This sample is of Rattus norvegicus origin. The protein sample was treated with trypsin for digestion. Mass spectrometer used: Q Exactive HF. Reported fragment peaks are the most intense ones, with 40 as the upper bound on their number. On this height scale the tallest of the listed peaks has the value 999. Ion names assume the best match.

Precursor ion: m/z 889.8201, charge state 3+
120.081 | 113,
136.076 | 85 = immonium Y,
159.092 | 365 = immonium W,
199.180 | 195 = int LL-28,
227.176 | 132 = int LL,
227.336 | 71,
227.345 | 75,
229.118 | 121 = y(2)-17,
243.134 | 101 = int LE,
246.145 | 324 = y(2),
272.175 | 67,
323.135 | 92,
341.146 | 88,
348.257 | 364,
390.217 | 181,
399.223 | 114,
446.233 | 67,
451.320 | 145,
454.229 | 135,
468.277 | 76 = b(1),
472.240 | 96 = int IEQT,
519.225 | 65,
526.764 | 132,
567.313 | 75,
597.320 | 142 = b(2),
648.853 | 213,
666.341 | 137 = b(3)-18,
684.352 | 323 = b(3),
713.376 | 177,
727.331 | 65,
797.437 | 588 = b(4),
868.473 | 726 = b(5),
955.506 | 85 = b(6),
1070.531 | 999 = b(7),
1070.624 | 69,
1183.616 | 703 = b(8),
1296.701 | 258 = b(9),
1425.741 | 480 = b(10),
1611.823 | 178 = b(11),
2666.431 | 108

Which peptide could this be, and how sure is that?
[+304.2071]-YESLASDLLEWIEQTIIILN (prob. 0.99)

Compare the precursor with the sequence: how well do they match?
The error is +0.2 ppm, given a calculated m/z of 889.8199.

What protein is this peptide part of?
Spectrin beta chain (Sptbn1, A6JQC5), residues 307 to 326.

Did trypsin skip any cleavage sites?
None present.